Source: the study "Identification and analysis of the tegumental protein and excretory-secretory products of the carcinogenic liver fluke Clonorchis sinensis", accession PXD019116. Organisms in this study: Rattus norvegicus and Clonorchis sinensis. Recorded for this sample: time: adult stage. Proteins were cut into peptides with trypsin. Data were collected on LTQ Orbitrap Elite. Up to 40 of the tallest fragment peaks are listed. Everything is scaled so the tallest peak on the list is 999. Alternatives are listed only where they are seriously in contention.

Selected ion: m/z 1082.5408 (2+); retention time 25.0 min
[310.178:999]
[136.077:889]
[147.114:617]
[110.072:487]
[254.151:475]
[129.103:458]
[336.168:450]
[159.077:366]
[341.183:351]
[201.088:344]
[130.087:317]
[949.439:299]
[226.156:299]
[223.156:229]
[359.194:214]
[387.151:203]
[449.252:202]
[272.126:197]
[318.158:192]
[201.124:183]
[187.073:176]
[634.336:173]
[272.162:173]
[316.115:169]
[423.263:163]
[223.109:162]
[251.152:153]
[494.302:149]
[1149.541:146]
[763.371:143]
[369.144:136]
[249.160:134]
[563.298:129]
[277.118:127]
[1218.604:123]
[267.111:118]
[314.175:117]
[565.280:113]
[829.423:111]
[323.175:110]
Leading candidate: GTLSYPTHINAEADAEALYK
Confidence: 0.90
Mods: none
Mass error: +8.6 ppm
Matched intensity: 81%
Bond coverage: 7 of 19
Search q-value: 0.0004
Taxon: Clonorchis sinensis
Residues the ladder does not order: G1-T2, Y5-E16
Peak annotations: 110.07 -> imm. H, 129.10 -> y1-H2O, 130.09 -> y1-NH3, 136.08 -> imm. Y, 147.11 -> y1, 159.08 -> b2, 187.07 -> int AD, 201.09 -> int AE, 201.12 -> int LS, 223.16 -> int HI-CO, 251.15 -> int HI, 254.15 -> b3-H2O, 272.13 -> int AEA, 272.16 -> b3, 310.18 -> y2, 314.18 -> int EAL, 316.12 -> int EAD, 318.16 -> int PTH-H2O, 336.17 -> int PTH, 341.18 -> b4-H2O, 359.19 -> b4, 387.15 -> int AEAD, 423.26 -> y3, 449.25 -> int PTHI, 494.30 -> y4, 563.30 -> int PTHIN, 634.34 -> int PTHINA